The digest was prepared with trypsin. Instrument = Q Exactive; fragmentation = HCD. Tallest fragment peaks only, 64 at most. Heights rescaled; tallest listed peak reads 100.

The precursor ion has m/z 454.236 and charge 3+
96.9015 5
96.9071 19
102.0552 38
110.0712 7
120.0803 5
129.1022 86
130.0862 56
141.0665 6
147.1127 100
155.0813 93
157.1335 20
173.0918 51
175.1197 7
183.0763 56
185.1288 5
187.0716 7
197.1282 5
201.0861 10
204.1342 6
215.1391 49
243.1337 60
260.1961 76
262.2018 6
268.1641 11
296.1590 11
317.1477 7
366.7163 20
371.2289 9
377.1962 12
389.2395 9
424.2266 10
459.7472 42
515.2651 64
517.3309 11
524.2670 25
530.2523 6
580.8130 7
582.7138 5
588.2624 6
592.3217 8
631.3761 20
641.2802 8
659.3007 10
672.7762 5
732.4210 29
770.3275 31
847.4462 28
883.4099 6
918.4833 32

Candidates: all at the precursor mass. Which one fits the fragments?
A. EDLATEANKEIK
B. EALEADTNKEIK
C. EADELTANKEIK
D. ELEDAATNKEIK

Answer: B

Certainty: 99%
Explained peaks:
* 147.11 = y1
* 260.20 = y2
* 389.24 = y3
* 517.33 = y4
* 631.38 = y5
* 732.42 = y6
* 366.72 = y6++
* 847.45 = y7
* 424.23 = y7++
* 918.48 = y8
* 459.75 = y8++
* 524.27 = y9++
* 580.81 = y10++
* 201.09 = b2
* 129.10 = y1-H2O
* 130.09 = y1-NH3
* 371.23 = y3-H2O
* 515.27 = y9-H2O++
* 183.08 = b2-H2O
* 296.16 = b3-H2O
* 102.06 = a1
* 173.09 = a2
* 157.13 = int AL-CO
* 185.13 = int AL
* 187.07 = int AD
* 215.14 = int LE-CO
* 243.13 = int LE